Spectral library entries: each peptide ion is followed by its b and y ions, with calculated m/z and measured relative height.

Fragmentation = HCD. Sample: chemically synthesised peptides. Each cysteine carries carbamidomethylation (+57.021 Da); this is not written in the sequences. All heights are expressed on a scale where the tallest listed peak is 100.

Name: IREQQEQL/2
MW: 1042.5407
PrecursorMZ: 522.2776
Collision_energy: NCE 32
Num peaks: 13
132.102 23 y1
260.160 10 y2
264.150 5 b4(2+)
270.192 16 b2
328.180 13 b5(2+)
392.701 18 b6(2+)
399.235 13 b3
456.730 3 b7(2+)
527.294 50 b4
655.352 80 b5
784.395 100 b6
912.453 37 b7
930.464 5 y7

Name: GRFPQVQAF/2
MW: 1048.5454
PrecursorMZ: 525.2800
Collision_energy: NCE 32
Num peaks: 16
166.086 100 y1
214.130 8 b2
229.629 1 b4(2+)
237.123 45 y2
293.658 22 b5(2+)
343.193 20 b6(2+)
361.198 11 b3
365.182 5 y3
407.222 13 b7(2+)
442.741 14 b8(2+)
458.251 4 b4
586.310 89 b5
685.378 57 b6
689.362 1 y6
813.437 80 b7
884.474 27 b8

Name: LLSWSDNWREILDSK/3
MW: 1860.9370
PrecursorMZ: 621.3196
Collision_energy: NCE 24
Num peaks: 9
227.175 15 b2
234.145 7 y2
314.207 2 b3
580.807 1 y9(2+)
638.320 2 y10(2+)
681.836 11 y11(2+)
774.876 12 y12(2+)
818.392 100 y13(2+)
874.934 10 y14(2+)

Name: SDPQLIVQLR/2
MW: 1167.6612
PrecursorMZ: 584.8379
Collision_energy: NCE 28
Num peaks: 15
175.119 2 y1
203.066 3 b2
288.203 2 y2
416.262 5 y3
428.178 4 b4
435.282 1 y7(2+)
483.808 100 y8(2+)
515.330 16 y4
541.262 7 b5
628.414 22 y5
654.346 3 b6
741.498 25 y6
753.414 1 b7
869.557 6 y7
966.609 6 y8

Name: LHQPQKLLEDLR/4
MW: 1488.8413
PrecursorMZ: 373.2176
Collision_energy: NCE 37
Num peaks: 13
175.119 46 y1
251.150 58 b2
288.203 100 y2
366.711 4 b6(2+)
379.209 36 b3
403.230 24 y3
423.253 3 b7(2+)
476.262 2 b4
532.273 7 y4
604.320 6 b5
645.357 5 y5
732.415 2 b6
758.441 3 y6